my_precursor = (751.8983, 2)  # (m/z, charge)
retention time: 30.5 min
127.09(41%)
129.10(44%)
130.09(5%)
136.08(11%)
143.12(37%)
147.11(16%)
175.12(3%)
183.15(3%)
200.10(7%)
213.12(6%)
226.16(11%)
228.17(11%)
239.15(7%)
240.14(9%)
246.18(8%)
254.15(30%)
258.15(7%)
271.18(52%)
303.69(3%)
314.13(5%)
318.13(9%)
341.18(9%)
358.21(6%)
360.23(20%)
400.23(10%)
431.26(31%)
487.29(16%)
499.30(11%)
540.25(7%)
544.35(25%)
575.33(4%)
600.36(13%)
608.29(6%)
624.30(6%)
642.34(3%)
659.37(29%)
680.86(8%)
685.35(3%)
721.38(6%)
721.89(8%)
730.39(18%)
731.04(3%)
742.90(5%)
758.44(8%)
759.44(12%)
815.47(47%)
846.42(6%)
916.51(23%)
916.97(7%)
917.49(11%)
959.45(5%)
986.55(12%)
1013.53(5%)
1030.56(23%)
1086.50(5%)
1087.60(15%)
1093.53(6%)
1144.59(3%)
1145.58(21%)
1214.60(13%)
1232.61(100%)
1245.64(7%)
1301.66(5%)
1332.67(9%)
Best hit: VK[Carbamyl]SDNTGVDIANVK
Estimated confidence: fair
Also possible: [Carbamyl]-VKSDNTGVDIANVK - speculative
The site of the modification is ambiguous.
Assignments under the best match: y1-18 129.10, y1-17 130.09, y1 147.11, y2-18 228.17, int. TGV-18 240.14, y2 246.18, b2-17 254.15, int. TGV 258.15, b2 271.18, b3-17 341.18, b3 358.21, y3 360.23, y4 431.26, y5 544.35, y12-17^2+ 608.29, y6-17 642.34, y6 659.37, p-18^2+ 742.90, y7 758.44, y8 815.47, y9 916.51, b9 959.45, y10-17 1013.53, y10 1030.56, y11 1145.58, y12-18 1214.60, y12 1232.61

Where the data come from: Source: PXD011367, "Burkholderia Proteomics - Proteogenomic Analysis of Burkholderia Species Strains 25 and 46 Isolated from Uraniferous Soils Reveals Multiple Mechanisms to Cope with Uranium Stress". The sample was obtained from Burkholderia sp. H5.7(2011). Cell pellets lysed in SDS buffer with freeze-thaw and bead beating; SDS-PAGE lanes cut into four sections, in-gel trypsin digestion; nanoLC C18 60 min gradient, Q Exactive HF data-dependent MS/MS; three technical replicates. Proteins were digested with trypsin.